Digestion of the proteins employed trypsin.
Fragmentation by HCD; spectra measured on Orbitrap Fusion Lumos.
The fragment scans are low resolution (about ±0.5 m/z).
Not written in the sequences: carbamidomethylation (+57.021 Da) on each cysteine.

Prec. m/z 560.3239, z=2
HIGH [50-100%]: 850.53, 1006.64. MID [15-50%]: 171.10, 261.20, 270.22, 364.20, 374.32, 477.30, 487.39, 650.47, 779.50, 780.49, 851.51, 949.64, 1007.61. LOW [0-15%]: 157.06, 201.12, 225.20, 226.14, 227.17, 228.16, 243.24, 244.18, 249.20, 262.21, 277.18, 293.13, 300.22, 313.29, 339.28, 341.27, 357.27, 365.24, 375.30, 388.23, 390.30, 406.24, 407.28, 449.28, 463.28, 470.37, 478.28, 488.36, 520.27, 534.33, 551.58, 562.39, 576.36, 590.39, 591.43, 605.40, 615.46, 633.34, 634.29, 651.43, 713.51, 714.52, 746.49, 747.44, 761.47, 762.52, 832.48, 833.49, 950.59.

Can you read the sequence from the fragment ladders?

From precursor m/z 560.3239 and charge 2+, the neutral mass comes to 1118.633 Da.

The y-ion series, read from the C-terminus, with a start of 19.018 (water plus a proton):
y2 261.20: +242.18 = a mass that would fit E + L/I, or K/Q + N
y3 374.32: +113.12 = L/I
y4 487.39: +113.07 = L/I
y5 650.47: +163.08 = Y
y6 779.50: +129.03 = E
y7 850.53: +71.03 = A
y8 949.64: +99.11 = V
y9 1006.64: +57.00 = G
The last y ion falls 113.00 short of MH+, which corresponds to L/I

b fragments, read from the N-terminus, starting with one proton (1.007):
b2 171.10: +170.09 = a mass that would fit A + V, or G + L/I
b3 270.22: +99.12 = V
b4 341.27: +71.05 = A
b6 633.34: +292.07 = a mass that would fit E + Y
b7 746.49: +113.15 = L/I
Going from the last b ion to the whole peptide (MH+ minus water): 355.14 = unidentified residues

Partial sequence: LGVAEYLL(242.18 Da). Mass does not tell L from I, so L stands for either.

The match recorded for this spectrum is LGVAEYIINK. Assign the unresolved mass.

- NK: calculated 242.138, observed 242.18
The peptide's calculated mass is 1118.634 Da.

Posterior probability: 99%
What each peak is:
b2 171.10
y2-H2O 243.24
y2-NH3 244.18
y2 261.20
b3 270.22
a4 313.29
b4 341.27
y3-NH3 357.27
y3 374.32
y3+i 375.30
y6²⁺ 390.30
y4 487.39
y4+i 488.36
a6 605.40
b6-H2O 615.46
b6 633.34
b6+i 634.29
y5 650.47
y5+i 651.43
b7 746.49
b7+i 747.44
y6-H2O 761.47
y6 779.50
y6+i 780.49
y7-H2O 832.48
y7-NH3 833.49
y7 850.53
y7+i 851.51
y8 949.64
y8+i 950.59
y9 1006.64
y9+i 1007.61